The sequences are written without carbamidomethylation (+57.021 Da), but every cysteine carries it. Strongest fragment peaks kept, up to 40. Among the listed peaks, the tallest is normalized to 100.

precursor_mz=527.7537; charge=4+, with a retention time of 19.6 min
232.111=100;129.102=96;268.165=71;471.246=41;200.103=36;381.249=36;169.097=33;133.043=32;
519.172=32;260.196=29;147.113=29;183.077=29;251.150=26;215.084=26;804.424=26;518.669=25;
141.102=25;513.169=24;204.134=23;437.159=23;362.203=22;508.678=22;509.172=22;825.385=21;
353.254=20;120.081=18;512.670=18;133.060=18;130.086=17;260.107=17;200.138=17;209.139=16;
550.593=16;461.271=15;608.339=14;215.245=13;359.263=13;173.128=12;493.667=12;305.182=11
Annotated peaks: no assignments
Rank 1: no reliable match

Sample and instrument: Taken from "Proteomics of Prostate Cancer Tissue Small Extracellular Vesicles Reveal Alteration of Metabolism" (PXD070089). Organism of origin: Mus musculus. Sample conditions: material: prostate tissue small extracellular vesicles; extract: ultracentrifugation with iodixanol density cushion. Peptides were produced with trypsin as the protease. Acquisition: HCD on Q Exactive HF.